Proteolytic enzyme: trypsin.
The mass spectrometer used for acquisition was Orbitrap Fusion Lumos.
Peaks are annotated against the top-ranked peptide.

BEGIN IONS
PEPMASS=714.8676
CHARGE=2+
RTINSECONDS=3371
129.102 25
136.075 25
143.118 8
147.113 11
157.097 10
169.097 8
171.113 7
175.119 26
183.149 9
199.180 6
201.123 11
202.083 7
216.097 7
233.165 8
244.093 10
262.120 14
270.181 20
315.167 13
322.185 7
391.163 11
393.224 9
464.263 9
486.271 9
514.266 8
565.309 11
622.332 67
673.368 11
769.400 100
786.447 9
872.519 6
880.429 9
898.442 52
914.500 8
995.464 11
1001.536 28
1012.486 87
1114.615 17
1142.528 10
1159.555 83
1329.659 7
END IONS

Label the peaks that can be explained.
175.119  y_1
322.185  y_2
393.224  y_3
464.263  y_4
565.309  y_5
622.332  y_6
769.400  y_7
898.442  y_8
1012.486  y_9
1159.555  y_10
1329.659  y_12
157.097  b_2
270.181  b_3
880.429  y_8-H2O
995.464  y_9-NH3
1142.528  y_10-NH3
514.266  b_5-NH3
129.102  a_2
143.118  int(GI-CO)
171.113  int(GI)
216.097  int(NE-CO)
244.093  int(NE)
262.120  int(FN)
391.163  int(FNE)

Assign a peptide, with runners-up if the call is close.
VGIFNEFGTAAFR - 99%

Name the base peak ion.
m/z 769.400 is assigned as y_7, that is, the last 7 residues (FGTAAFR), charge 1+.

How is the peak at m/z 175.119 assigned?
For m/z 175.119, the assignment is y_1: the last residue (R), charge 1+.

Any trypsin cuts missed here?
No site was missed.

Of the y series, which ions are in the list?
y1, y2, y3, y4, y5, y6, y7, y8, y9, y10 and y12.